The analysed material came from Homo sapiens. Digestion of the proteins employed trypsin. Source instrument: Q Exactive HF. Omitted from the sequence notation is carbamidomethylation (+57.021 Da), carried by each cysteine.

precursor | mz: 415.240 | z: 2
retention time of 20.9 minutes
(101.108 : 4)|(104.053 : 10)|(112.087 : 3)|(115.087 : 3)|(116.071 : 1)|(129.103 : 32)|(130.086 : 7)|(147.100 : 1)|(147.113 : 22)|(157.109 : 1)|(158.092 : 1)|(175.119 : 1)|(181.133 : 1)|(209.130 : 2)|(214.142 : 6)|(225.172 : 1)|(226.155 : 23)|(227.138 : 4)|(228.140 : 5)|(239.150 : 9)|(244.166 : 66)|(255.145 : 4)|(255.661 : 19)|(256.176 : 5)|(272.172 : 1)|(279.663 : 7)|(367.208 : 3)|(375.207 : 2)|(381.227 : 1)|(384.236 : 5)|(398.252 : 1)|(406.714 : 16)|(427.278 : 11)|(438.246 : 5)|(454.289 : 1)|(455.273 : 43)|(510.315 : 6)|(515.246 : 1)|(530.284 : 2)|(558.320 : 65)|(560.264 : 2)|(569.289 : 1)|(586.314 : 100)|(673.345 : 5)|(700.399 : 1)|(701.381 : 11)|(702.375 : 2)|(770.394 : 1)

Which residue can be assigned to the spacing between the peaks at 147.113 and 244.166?
The peaks are 97.053 apart, matching proline (P) with residue mass 97.053.

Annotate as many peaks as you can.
{"K immonium": 101.108, "M immonium": 104.053, "R-17 immonium": 112.087, "y1-18": 129.103, "y1-17": 130.086, "y1": 147.113, "y2-18": 226.155, "y2-17": 227.138, "b4^2": 228.140, "b2-17": 239.150, "y2": 244.166, "b2": 256.176, "b3-17": 367.208, "y3": 375.207, "b3": 384.236, "a4": 427.278, "b4-17": 438.246, "b4": 455.273, "a5": 558.320, "b5-17": 569.289, "b5": 586.314}

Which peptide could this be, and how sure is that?
VRQAMPK
Confidence in the match: 0.99

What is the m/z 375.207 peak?
m/z 375.207 represents y3, namely the last 3 residues (MPK), charge 1+.

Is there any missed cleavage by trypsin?
It contains 1, located after R2.